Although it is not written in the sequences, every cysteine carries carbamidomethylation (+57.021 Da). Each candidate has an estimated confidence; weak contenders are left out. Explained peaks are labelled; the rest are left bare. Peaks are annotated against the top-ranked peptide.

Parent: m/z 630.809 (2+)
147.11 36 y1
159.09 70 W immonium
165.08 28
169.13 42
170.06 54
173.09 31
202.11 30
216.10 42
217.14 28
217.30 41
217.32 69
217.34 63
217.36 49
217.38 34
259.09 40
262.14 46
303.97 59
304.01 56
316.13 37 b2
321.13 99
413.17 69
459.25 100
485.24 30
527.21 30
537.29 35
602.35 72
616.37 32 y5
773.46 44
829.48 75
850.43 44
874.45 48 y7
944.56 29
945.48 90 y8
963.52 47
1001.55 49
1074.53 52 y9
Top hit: WEAEEIELNK
Conf.: 0.99
Mods: none; Chemical formula: C56H85N13O20; Explained intensity: 20%; Backbone bonds with an ion: 5 of 9; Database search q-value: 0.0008; Protein match: Cysteine--tRNA ligase, cytoplasmic (cars1, E7FDV9); Residues: 561-570; Protein's organism: Danio rerio; Order not fixed by the main ion series: I6-N9

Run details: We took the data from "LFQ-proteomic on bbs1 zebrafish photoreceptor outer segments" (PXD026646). organism=Danio rerio. Experimental condition: material: photoreceptor outer segments (retina); genotype: bbs1 knockout; time: adult, 5 months; extract: sucrose gradient enriched outer segments. The protease used was trypsin. Recorded with HCD fragmentation (instrument: Q Exactive HF).